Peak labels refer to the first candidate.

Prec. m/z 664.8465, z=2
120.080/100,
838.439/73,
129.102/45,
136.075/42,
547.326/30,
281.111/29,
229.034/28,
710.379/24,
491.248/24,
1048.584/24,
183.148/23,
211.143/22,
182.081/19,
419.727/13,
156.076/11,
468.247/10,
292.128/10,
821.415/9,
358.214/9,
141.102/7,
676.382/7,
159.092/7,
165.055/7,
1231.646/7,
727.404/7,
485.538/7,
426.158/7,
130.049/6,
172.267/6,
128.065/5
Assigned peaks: y_2 at 281.111, y_4 at 491.248, b_5 at 547.326, b_6 at 710.379, b_7 at 838.439, b_7^2 at 419.727, b_8^2 at 468.247, b_9 at 1048.584, b_7-17 at 821.415, internal PL-28 at 183.148, internal PL at 211.143, internal YQ at 292.128, Imm-F at 120.080, Imm-Y at 136.075
Plausible peptides:
1) KYAALYQPLFD	confident, 99%
Formula: C65H93N13O17
Calculated mass: 1327.6812 Da
Explained intensity: 70%
Species: Homo sapiens
Order taken from the database: K1-L5, F10-D11

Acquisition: The sample derives from Homo sapiens. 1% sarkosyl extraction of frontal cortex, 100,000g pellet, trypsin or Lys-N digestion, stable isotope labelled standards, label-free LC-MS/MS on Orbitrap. The peptides come from proteins digested with Lys-N. Instrument used: Orbitrap Eclipse. Fragmentation used: HCD.